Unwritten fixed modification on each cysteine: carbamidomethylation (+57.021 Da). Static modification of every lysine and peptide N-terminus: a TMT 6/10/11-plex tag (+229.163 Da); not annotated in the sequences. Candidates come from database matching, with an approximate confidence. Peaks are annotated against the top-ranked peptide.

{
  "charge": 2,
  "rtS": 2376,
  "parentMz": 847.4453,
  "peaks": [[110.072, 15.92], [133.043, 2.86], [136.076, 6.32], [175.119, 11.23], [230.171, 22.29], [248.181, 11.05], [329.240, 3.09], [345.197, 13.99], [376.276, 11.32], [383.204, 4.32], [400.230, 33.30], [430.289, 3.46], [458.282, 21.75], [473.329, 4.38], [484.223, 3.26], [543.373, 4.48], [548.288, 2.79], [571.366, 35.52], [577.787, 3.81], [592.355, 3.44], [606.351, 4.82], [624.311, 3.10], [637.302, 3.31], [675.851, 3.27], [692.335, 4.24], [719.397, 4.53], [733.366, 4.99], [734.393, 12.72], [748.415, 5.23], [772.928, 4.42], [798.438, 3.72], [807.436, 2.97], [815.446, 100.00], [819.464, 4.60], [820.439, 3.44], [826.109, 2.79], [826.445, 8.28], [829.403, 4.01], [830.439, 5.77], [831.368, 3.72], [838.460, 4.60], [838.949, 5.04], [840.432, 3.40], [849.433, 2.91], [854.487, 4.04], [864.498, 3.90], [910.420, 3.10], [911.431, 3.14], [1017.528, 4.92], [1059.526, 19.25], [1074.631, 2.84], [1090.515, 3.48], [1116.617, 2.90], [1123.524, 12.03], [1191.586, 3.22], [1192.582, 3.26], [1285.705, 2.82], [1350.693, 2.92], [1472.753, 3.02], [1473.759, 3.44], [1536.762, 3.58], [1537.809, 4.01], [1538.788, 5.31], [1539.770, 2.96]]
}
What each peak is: 136.076: imm(Y), 175.119: y_1+, 230.171: whole tag, 345.197: b_1+, 430.289: a_2+, 458.282: b_2+, 543.373: a_3+, 571.366: b_3+, 815.446: parent-CH4SO++, 854.487: b_6+, 1059.526: y_10-CH4SO+, 1116.617: b_8+, 1123.524: y_10+
Suggested sequence: DLLPGEYVQM[Oxidation]AGR
Match confidence: high
Modifications: oxidation on M10 | Formula: C71[13C]4H121N18[15N]O23S | Calculated mass: 1692.8708 Da | Neutral mass: 1692.876 Da

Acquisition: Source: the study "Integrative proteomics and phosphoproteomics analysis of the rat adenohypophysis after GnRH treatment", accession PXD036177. The sample was obtained from Rattus norvegicus. The sample was digested using trypsin. Instrument: Q Exactive HF; fragmentation: HCD.